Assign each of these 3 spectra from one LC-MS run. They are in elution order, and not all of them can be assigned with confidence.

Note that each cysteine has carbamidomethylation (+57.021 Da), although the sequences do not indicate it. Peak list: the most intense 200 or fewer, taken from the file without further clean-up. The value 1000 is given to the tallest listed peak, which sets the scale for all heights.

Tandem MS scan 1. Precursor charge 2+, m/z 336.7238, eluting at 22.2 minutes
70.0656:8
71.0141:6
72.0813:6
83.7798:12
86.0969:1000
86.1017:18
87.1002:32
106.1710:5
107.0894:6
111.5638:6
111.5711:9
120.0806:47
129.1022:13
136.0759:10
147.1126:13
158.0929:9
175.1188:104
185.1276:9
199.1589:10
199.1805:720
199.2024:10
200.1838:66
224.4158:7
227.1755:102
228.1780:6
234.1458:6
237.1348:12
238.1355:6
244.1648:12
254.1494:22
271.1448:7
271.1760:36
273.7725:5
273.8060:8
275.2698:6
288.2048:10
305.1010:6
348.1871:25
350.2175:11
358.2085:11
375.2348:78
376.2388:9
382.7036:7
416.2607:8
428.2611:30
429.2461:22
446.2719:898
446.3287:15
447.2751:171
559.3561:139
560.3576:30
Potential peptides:
  LLGGKGK	about even, 50%
Marked peaks: y1+ 147.1126 | y5+ 446.2719 | y6+ 559.3561 | b2+ 227.1755 | y1-H2O+ 129.1022 | y5-NH3+ 429.2461 | a2+ 199.1805 | Imm-L/I 86.0969 | Imm-L/I M+1 87.1002 | a2+ M+1 200.1838 | b2+ M+1 228.1780 | y5+ M+1 447.2751 | y6+ M+1 560.3576

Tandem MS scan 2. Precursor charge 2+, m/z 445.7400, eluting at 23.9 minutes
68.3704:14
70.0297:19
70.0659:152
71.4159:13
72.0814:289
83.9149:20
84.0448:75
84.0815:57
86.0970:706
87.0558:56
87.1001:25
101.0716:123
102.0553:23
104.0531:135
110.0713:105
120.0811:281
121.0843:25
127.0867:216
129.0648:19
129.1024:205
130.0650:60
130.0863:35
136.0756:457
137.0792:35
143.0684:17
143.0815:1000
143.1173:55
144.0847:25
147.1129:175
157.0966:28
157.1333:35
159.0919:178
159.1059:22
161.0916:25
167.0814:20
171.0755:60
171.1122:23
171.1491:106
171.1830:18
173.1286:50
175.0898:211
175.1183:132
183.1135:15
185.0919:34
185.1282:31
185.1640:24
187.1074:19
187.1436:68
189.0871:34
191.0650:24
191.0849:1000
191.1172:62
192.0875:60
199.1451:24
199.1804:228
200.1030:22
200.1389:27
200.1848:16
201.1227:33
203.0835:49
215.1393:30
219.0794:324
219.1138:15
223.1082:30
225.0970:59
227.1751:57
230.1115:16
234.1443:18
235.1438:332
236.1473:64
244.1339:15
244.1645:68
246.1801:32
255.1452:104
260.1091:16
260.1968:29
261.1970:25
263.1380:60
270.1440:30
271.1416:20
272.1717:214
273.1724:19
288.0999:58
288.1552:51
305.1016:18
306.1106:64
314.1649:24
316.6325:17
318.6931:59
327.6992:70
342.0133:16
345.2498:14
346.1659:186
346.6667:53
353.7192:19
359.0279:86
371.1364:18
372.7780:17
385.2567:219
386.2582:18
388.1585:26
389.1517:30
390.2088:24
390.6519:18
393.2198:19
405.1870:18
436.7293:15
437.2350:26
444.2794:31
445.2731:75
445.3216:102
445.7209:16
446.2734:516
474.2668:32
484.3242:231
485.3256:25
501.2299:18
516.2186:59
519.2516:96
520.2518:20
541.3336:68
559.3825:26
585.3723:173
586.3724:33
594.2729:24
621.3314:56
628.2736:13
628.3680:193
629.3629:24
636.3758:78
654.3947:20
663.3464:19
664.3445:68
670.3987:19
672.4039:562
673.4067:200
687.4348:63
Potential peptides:
  M(ox)ASLSLPR	about even, 40%
Marked peaks: y1+ 175.1183 | y2+ 272.1717 | y3+ 385.2567 | y5+ 585.3723 | y6+ 672.4039 | b2+ 219.0794 | b3+ 306.1106 | y2-NH3+ 255.1452 | y6-H2O+ 654.3947 | y6-H2O++ 327.6992 | b3-H2O+ 288.0999 | a2+ 191.0849 | internal SLS-H2O 270.1440 | internal SLS 288.1552 | Imm-P 70.0659 | Imm-L/I 86.0970 | Imm-M 104.0531 | Imm-L/I M+1 87.1001 | a2+ M+1 192.0875 | y2+ M+1 273.1724 | y3+ M+1 386.2582 | y5+ M+1 586.3724 | y6+ M+1 673.4067

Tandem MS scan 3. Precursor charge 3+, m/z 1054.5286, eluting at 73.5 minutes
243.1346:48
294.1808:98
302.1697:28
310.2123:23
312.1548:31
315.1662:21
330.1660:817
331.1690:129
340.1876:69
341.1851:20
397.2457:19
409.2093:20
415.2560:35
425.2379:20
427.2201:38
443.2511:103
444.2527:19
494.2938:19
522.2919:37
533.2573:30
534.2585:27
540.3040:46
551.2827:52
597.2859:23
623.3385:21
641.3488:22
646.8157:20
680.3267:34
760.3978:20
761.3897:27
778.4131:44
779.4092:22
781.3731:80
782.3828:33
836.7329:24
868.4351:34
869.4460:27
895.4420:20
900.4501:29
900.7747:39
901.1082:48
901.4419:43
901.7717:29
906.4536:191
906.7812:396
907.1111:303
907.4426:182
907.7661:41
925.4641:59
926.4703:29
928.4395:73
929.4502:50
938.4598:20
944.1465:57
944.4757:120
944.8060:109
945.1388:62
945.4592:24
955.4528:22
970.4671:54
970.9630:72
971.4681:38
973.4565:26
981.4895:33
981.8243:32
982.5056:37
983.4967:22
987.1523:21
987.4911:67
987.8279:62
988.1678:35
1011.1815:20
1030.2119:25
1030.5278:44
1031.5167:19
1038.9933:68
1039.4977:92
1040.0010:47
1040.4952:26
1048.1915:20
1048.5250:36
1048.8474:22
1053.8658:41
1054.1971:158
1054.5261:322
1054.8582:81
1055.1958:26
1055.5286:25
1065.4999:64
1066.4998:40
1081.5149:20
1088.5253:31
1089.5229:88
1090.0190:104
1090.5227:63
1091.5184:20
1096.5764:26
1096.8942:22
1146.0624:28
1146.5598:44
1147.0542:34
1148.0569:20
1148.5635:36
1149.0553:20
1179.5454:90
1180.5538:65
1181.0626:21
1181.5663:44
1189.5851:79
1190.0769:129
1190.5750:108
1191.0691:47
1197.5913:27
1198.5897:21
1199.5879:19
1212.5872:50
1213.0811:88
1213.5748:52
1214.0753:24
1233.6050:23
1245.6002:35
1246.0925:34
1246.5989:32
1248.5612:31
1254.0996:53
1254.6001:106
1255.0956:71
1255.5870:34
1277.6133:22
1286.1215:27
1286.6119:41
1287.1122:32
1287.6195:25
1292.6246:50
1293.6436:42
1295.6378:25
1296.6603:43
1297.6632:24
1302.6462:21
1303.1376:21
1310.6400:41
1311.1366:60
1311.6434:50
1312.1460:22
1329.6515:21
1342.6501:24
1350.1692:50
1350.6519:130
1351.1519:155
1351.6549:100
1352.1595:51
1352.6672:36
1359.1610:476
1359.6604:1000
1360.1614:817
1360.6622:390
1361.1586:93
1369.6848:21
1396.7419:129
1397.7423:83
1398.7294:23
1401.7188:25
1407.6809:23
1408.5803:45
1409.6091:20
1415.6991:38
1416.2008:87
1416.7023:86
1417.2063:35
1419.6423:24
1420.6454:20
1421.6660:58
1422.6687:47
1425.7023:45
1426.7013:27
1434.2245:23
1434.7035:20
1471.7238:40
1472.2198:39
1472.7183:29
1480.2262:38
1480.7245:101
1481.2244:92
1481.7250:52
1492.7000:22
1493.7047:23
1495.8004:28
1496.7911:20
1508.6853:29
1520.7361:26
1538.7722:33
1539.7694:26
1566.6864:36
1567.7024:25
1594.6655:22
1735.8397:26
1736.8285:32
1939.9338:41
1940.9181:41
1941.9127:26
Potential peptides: unknown

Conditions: Taxon: Psylliodes chrysocephalus. The study asks whether the microRNA pathway regulates obligatory summer dormancy (aestivation) in the cabbage stem flea beetle. Female adults fed dsRNA against Dicer-1 and Drosha, or control dsRNA against GFP, were sampled before aestivation (5 days) and during aestivation (15 days), with controls also at 30 days. Whole-body proteomes were compared by label-free quantification. Experimental condition: material: whole body, adult females (pool of 4). The digest was prepared with trypsin. Tandem mass spectra were obtained on Q Exactive by means of HCD fragmentation.